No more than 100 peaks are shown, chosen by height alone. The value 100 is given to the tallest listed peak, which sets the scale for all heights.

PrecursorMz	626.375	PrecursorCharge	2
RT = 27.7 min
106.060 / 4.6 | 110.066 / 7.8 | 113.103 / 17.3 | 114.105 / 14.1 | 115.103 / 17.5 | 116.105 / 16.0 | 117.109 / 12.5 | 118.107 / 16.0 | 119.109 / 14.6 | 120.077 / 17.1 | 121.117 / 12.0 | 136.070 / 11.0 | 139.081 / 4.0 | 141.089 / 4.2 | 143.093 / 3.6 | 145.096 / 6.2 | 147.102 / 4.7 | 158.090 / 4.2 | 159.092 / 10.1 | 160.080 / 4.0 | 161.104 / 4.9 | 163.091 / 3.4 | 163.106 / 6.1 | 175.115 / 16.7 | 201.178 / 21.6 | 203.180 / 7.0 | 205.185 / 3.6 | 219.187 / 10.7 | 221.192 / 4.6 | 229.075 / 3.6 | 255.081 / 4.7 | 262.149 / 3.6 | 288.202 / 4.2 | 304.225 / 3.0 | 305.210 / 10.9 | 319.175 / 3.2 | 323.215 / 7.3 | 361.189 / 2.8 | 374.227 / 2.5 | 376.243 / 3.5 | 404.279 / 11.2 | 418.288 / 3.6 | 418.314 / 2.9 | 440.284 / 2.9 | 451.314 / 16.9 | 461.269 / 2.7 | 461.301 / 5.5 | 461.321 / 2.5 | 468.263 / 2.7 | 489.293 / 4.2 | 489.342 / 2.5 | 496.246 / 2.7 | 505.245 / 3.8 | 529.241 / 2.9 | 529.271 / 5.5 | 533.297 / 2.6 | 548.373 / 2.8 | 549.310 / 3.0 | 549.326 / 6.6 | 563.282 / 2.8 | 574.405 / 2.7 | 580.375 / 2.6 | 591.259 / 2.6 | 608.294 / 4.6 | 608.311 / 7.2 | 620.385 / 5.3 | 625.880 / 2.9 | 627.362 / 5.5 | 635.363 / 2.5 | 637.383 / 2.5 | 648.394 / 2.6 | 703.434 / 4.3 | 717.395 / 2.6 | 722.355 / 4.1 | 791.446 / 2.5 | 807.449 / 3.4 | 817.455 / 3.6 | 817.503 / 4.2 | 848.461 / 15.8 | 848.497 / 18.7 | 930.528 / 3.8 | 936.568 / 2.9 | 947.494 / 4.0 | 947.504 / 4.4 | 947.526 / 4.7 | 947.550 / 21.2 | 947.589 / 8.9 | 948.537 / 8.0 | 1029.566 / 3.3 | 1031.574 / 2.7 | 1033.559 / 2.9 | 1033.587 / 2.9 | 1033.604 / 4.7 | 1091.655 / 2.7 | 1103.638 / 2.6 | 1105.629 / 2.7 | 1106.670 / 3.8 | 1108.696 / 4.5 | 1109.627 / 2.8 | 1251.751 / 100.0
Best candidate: (+304.21)-VGIENFIR
P(correct): 0.90
Lower-ranked matches: n/a
PTMs: an iTRAQ 8-plex tag on the N-terminus
Formula: C50[13C]7H94N15[15N]O15
Monoisotopic mass: 1250.7290 Da
Share of listed intensity explained: 26%
Bonds covered: 4 of 7
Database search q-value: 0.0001
Annotated peaks:
| m/z | ion |
|---|---|
| 113.10 | reporter |
| 114.11 | reporter |
| 115.10 | reporter |
| 116.11 | reporter |
| 117.11 | reporter |
| 118.11 | reporter |
| 119.11 | reporter |
| 121.12 | reporter |
| 158.09 | y1-NH3 |
| 288.20 | y2 |
| 305.21 | intact tag |
| 404.28 | b1 |
| 461.30 | b2 |
| 549.31 | y4 |
| 703.43 | b4 |
| 791.45 | y6 |
| 848.46 | y7 |
| 947.50 | b6-NH3 |

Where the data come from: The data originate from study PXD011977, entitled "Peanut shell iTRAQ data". Organism(s): Arachis hypogaea. Recorded for this sample: run type: fraction series; material: shell; extract: high-pH reversed-phase peptide fraction; itraq channels: mixed treatment conditions. Proteolysis was carried out with trypsin. The instrument in this experiment was TripleTOF 5600.